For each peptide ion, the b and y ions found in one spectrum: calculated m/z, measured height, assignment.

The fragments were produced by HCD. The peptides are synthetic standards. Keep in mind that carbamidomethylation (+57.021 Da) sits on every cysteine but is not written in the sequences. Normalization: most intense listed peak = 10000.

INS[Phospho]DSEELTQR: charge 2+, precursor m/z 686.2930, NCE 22
```text
Ion at 175.12, int. 2000 (y1+)
Ion at 228.13, int. 6001 (b2+)
Ion at 303.18, int. 3301 (y2+)
Ion at 395.13, int. 1700 (b3+)
Ion at 404.23, int. 10000 (y3+)
Ion at 510.16, int. 2800 (b4+)
Ion at 517.31, int. 5498 (y4+)
Ion at 572.73, int. 400 (y9++)
Ion at 597.19, int. 1300 (b5+)
Ion at 629.75, int. 9502 (y10++)
Ion at 646.35, int. 6401 (y5+)
Ion at 726.23, int. 1300 (b6+)
Ion at 775.39, int. 3501 (y6+)
Ion at 855.28, int. 2600 (b7+)
Ion at 862.43, int. 5898 (y7+)
Ion at 968.36, int. 2200 (b8+)
Ion at 977.45, int. 3101 (y8+)
Ion at 1069.41, int. 700 (b9+)
Ion at 1144.45, int. 8301 (y9+)
Ion at 1197.47, int. 1100 (b10+)
Ion at 1258.49, int. 1801 (y10+)
```

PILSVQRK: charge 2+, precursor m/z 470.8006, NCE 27
```text
Ion at 211.14, int. 3101 (b2+)
Ion at 324.23, int. 700 (b3+)
Ion at 411.26, int. 100 (b4+)
Ion at 422.27, int. 200 (y7++)
Ion at 530.34, int. 500 (y4+)
Ion at 617.37, int. 3101 (y5+)
Ion at 730.46, int. 10000 (y6+)
Ion at 843.54, int. 1801 (y7+)
```

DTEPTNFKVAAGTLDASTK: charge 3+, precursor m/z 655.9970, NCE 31
```text
Ion at 147.11, int. 2700 (y1+)
Ion at 217.08, int. 4199 (b2+)
Ion at 248.16, int. 800 (y2+)
Ion at 335.19, int. 1400 (y3+)
Ion at 346.12, int. 1400 (b3+)
Ion at 406.23, int. 1899 (y4+)
Ion at 467.22, int. 600 (b8++)
Ion at 521.26, int. 2900 (y5+)
Ion at 634.34, int. 3201 (y6+)
Ion at 711.88, int. 2200 (y14++)
Ion at 735.39, int. 2200 (y7+)
Ion at 792.41, int. 9902 (y8+)
Ion at 810.93, int. 10000 (y16++)
Ion at 863.45, int. 7402 (y9+)
Ion at 875.45, int. 900 (y17++)
Ion at 933.43, int. 900 (b8+)
Ion at 934.48, int. 7202 (y10+)
Ion at 1033.55, int. 3401 (y11+)
```

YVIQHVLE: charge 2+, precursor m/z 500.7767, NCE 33
```text
Ion at 148.06, int. 6152 (y1+)
Ion at 261.14, int. 3076 (y2+)
Ion at 263.14, int. 10000 (b2+)
Ion at 321.17, int. 1648 (b5++)
Ion at 360.21, int. 439 (y3+)
Ion at 369.71, int. 439 (y6++)
Ion at 370.71, int. 879 (b6++)
Ion at 376.22, int. 659 (b3+)
Ion at 497.27, int. 8682 (y4+)
Ion at 504.28, int. 659 (b4+)
Ion at 625.33, int. 2087 (y5+)
Ion at 641.34, int. 5933 (b5+)
Ion at 738.41, int. 8569 (y6+)
Ion at 740.41, int. 4285 (b6+)
Ion at 837.48, int. 2307 (y7+)
Ion at 853.49, int. 659 (b7+)
```

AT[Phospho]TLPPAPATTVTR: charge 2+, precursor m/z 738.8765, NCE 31
```text
Ion at 175.12, int. 200 (y1+)
Ion at 373.21, int. 600 (y7++)
Ion at 457.26, int. 600 (y9++)
Ion at 505.79, int. 10000 (y10++)
Ion at 745.42, int. 1500 (y7+)
Ion at 816.46, int. 400 (y8+)
Ion at 913.51, int. 1801 (y9+)
Ion at 1010.56, int. 4800 (y10+)
Ion at 1123.65, int. 100 (y11+)
```

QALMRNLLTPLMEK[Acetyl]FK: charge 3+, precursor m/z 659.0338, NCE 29
```text
Ion at 147.11, int. 500 (y1+)
Ion at 200.10, int. 500 (b2+)
Ion at 294.18, int. 500 (y2+)
Ion at 313.19, int. 500 (b3+)
Ion at 414.23, int. 1300 (b7++)
Ion at 464.29, int. 1000 (y3+)
Ion at 467.76, int. 6899 (y7++)
Ion at 518.28, int. 1600 (y8++)
Ion at 521.30, int. 400 (b9++)
Ion at 593.33, int. 1300 (y4+)
Ion at 724.37, int. 4399 (y5+)
Ion at 827.46, int. 1100 (b7+)
Ion at 837.45, int. 1801 (y6+)
Ion at 888.50, int. 1600 (y14++)
Ion at 934.51, int. 10000 (y7+)
Ion at 940.54, int. 1500 (b8+)
Ion at 1035.55, int. 2600 (y8+)
Ion at 1041.59, int. 2000 (b9+)
```

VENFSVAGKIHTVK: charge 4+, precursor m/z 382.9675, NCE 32
```text
Ion at 147.11, int. 5200 (y1+)
Ion at 229.12, int. 4600 (b2+)
Ion at 242.65, int. 400 (y4++)
Ion at 246.18, int. 1700 (y2+)
Ion at 285.18, int. 400 (y8+++)
Ion at 343.16, int. 5498 (b3+)
Ion at 347.23, int. 3201 (y3+)
Ion at 363.24, int. 1300 (y6++)
Ion at 391.75, int. 5400 (y7++)
Ion at 427.27, int. 10000 (y8++)
Ion at 476.80, int. 2000 (y9++)
Ion at 484.29, int. 4900 (y4+)
Ion at 490.23, int. 1400 (b4+)
Ion at 520.32, int. 1500 (y10++)
Ion at 577.26, int. 700 (b5+)
Ion at 593.85, int. 500 (y11++)
Ion at 597.37, int. 4700 (y5+)
Ion at 725.47, int. 800 (y6+)
Ion at 782.49, int. 3201 (y7+)
Ion at 853.53, int. 2700 (y8+)
Ion at 1039.63, int. 100 (y10+)
```

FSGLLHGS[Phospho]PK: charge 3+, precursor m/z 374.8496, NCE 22
```text
Ion at 147.11, int. 800 (y1+)
Ion at 235.11, int. 1100 (b2+)
Ion at 244.17, int. 3201 (y2+)
Ion at 292.13, int. 100 (b3+)
Ion at 303.13, int. 900 (y5++)
Ion at 359.67, int. 1200 (y6++)
Ion at 416.21, int. 600 (y7++)
Ion at 444.72, int. 3701 (y8++)
Ion at 468.19, int. 900 (y4+)
Ion at 488.24, int. 10000 (y9++)
Ion at 605.24, int. 1801 (y5+)
Ion at 718.33, int. 800 (y6+)
```

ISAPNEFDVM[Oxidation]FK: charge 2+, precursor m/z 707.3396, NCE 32
```text
Ion at 147.11, int. 600 (y1+)
Ion at 201.12, int. 1400 (b2+)
Ion at 272.16, int. 200 (b3+)
Ion at 294.18, int. 1200 (y2+)
Ion at 441.22, int. 2000 (y3+)
Ion at 523.24, int. 100 (y8++)
Ion at 540.29, int. 3000 (y4+)
Ion at 571.76, int. 10000 (y9++)
Ion at 607.28, int. 1300 (y10++)
Ion at 655.31, int. 2200 (y5+)
Ion at 802.38, int. 2500 (y6+)
Ion at 931.42, int. 1700 (y7+)
Ion at 1045.47, int. 2400 (y8+)
Ion at 1142.52, int. 2700 (y9+)
Ion at 1213.56, int. 500 (y10+)
Ion at 1300.59, int. 600 (y11+)
```